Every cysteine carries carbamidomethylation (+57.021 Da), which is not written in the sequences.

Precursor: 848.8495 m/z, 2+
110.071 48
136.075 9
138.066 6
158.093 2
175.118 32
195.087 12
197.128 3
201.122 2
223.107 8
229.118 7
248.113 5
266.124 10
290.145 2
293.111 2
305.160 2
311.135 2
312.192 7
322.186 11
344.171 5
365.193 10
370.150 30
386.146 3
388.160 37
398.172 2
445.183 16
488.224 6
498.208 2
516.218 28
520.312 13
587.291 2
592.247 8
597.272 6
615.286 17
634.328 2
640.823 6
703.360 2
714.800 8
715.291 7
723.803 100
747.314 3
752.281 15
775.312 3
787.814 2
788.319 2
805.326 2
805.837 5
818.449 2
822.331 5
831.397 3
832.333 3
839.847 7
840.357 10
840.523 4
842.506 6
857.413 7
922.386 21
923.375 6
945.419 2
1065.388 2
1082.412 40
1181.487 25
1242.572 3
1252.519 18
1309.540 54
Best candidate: SYHGAVCGLCGNMDR 99%
Modifications: only the fixed ones
Formula: C67H105N23O23S3
Bonds covered: 12 of 14
Observed mass: 1695.684 Da
Order not fixed by the main ion series: G11-M13
Assigned peaks: 723.80 [y13(2+)]; 1309.54 [y12]; 110.07 [immonium H]; 1082.41 [y9]; 388.16 [b3]; 175.12 [y1]; 370.15 [b3-H2O]; 516.22 [b5]; 1181.49 [y10]; 922.39 [y8]; 1252.52 [y11]; 615.29 [b6]; 445.18 [b4]; 752.28 [y6]; 195.09 [HG internal]; 266.12 [HGA internal]; 365.19 [HGAV internal]; 840.36 [precursor-H2O(2+) isotope]; 136.08 [immonium Y]; 223.11 [a2]; 592.25 [y5]; 714.80 [y13-H2O(2+)]; 715.29 [y13-NH3(2+)]; 839.85 [precursor-H2O(2+)]; 597.27 [b6-H2O]; 488.22 [a5]; 775.31 [b7]; 832.33 [b8]; 945.42 [b9]; 805.33 [y14(2+)]; 498.21 [b5-H2O]; 158.09 [y1-NH3]; 587.29 [a6]; 290.15 [y2]; 1065.39 [y9-NH3]

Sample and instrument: Origin (species): Homo sapiens. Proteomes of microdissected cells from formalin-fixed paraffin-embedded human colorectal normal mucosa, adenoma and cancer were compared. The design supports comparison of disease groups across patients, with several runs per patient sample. The sample: material: colorectal tissue, microdissected cells (FFPE); clinical group: normal mucosa. Fragmentation: HCD.